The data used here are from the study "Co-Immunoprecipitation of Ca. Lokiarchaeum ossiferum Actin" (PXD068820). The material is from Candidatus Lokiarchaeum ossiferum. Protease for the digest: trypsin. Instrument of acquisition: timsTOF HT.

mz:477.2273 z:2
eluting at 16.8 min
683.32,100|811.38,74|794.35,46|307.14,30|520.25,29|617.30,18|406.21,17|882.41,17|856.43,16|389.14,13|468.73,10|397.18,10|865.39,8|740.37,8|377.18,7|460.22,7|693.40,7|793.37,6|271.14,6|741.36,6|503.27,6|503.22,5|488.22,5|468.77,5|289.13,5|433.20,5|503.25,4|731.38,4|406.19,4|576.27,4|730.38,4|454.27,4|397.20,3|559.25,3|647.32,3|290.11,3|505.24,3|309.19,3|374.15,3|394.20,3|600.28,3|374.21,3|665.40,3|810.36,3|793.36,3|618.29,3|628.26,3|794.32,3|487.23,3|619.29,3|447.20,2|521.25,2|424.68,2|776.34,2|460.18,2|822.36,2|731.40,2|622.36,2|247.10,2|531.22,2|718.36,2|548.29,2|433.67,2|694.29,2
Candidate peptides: {"AAQYNVC[+57.0215]K": "99%"}
PTMs: carbamidomethylation on C7 | Molecular formula: C40H64N12O13S | Calculated mass: 952.4437 Da | Precursor mass error: -3.8 ppm | Explained intensity: 64% | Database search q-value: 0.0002 | Species: Candidatus Lokiarchaeum | Precursor neutral mass: 952.440 Da | Order not fixed by the main ion series: C7-K8
Fragment ions: 307.14 -> y2; 406.21 -> y3; 520.25 -> y4; 683.32 -> y5; 811.38 -> y6; 406.19 -> y6(2+); 882.41 -> y7; 271.14 -> b3; 647.32 -> b6; 289.13 -> y2-H2O; 290.11 -> y2-NH3; 503.22 -> y4-NH3; 794.35 -> y6-NH3; 865.39 -> y7-NH3; 433.20 -> y7-NH3(2+); 531.22 -> b5-NH3; 374.15 -> internal NVC[+57.0215]; 377.18 -> internal YNV; 505.24 -> internal QYNV